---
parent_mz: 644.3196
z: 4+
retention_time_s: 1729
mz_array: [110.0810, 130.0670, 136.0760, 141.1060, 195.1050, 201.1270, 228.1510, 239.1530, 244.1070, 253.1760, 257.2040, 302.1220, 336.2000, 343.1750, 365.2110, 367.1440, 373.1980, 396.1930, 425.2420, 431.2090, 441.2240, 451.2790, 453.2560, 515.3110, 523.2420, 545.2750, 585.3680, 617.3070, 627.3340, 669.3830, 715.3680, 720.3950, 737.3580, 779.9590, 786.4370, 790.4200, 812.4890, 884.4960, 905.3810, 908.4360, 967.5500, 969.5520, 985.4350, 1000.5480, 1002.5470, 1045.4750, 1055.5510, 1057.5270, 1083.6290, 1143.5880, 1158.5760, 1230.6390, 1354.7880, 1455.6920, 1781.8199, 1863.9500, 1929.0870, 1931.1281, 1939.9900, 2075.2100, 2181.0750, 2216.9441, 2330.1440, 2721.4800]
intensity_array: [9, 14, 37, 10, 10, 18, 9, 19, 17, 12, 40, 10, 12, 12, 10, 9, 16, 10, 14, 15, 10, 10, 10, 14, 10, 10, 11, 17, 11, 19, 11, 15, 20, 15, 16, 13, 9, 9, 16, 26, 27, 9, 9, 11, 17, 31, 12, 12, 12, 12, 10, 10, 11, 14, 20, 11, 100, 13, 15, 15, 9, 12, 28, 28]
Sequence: GWVKVESTDVSDLLHQYREANQ
Estimated probability: 90%
PTMs: none | Theoretical neutral mass: 2573.2510 Da | Explained intensity: 26% | Protein: Proteasome subunit beta type-8 (PSMB8, P28062) | Neutral mass: 2573.249 Da | Order not fixed by the main ion series: G1-W2, K4-S7, T8-V10, S11-L13, Q16-Y17, E19-Q22
Fragment matches:
  617.3070 y5
  908.4360 y7
  1045.4750 y8
  523.2420 y8++
  1158.5760 y9
  737.3580 y12++
  244.1070 b2
  343.1750 b3
  786.4370 b7
  1057.5270 b18++
  627.3340 y10-H2O++
  1455.6920 y12-H2O
  453.2560 b4-H2O
  985.4350 b9-NH3
  1939.9900 b17-H2O
  136.0760 imm. Y

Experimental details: Organism: Homo sapiens. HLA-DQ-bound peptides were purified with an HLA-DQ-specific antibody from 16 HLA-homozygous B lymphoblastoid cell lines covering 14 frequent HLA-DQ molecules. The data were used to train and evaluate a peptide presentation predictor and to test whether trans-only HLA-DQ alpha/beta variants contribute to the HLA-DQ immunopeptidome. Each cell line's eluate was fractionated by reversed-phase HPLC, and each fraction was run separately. Sample details: run type: fraction series; strain: IHW09052; material: HLA-homozygous B lymphoblastoid cells; medium: RPMI with 15% fetal bovine serum and sodium pyruvate; extract: HLA-DQ-bound peptides (SPVL3 antibody affinity eluate); fraction: RP-HPLC fraction 25. No protease step here; the peptides were measured undigested. The spectra were recorded on TripleTOF 5600.